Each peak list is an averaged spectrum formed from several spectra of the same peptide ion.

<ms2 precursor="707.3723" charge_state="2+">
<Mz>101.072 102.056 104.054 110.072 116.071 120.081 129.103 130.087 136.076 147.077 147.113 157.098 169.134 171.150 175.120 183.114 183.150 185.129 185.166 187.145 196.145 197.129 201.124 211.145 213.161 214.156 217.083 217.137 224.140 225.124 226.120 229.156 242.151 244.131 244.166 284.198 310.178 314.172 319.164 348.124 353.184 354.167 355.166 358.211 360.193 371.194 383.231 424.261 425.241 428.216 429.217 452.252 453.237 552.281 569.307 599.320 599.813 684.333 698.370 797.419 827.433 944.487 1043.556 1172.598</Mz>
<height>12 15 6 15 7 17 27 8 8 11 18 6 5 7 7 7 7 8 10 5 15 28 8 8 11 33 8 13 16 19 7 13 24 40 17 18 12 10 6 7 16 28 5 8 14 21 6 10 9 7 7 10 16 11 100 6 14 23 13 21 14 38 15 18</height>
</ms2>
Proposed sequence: QLEVFLDPNNPK (prob. 99%)
Modified residues: none | Monoisotopic mass: 1412.7300 Da | Residues whose order the peaks leave open: Q1-L2, P8-N9
Assignments: y1 = 147.113, y2 = 244.166, y3 = 358.211, y5 = 569.307, y6 = 684.333, y7 = 797.419, y8 = 944.487, y9 = 1043.556, y10 = 1172.598, b2 = 242.151, b3 = 371.194, y1-H2O = 129.103, y1-NH3 = 130.087, y5-NH3 = 552.281, b2-H2O = 224.140, b2-NH3 = 225.124, b3-H2O = 353.184, b3-NH3 = 354.167, b4-H2O = 452.252, b4-NH3 = 453.237, b5-H2O = 599.320, b7-H2O = 827.433, a1 = 101.072, a2 = 214.156, prec-H2O 2+ = 698.370, immonium E = 102.056, immonium F = 120.081, b3-NH3 isotope = 355.166

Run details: Source species: Escherichia coli. How were the ions fragmented? By HCD.